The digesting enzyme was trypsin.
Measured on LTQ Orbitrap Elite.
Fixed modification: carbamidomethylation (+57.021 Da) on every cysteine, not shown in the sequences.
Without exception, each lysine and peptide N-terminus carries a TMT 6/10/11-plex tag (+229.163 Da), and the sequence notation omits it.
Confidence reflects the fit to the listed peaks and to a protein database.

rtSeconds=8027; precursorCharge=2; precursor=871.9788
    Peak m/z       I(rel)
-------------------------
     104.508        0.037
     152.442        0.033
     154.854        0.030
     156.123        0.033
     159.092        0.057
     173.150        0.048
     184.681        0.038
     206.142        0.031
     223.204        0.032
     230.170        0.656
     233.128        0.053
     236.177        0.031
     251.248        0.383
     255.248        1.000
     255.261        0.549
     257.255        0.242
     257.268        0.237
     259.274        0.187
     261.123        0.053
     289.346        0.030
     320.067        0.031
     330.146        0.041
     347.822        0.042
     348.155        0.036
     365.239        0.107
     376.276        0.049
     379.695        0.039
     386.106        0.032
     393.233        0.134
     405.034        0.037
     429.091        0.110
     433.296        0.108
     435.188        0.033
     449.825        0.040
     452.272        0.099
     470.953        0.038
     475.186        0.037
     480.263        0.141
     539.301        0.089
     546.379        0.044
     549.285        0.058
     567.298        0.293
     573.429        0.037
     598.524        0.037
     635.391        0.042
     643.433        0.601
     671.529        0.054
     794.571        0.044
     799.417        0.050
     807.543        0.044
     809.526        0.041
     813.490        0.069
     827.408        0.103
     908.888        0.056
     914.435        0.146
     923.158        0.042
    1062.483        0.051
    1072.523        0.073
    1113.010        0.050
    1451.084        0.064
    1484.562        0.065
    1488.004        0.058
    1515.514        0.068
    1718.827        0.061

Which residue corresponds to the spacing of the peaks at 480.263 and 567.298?
They sit 87.035 apart, and that matches serine (S) (residue mass 87.032).

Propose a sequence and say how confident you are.
YSSPYSWPLGK
Reliability: confident
Alternatives: -

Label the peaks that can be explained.
230.17 → cleaved tag
643.43 → y4
567.30 → b3
914.44 → b6
480.26 → b2
393.23 → b1
433.30 → y2
365.24 → a1
827.41 → b5
452.27 → a2
539.30 → a3
549.29 → b3-H2O
159.09 → immonium W
799.42 → a5
376.28 → y1
546.38 → y3
330.15 → internal SPY-H2O
348.16 → internal SPY
435.19 → internal SSPY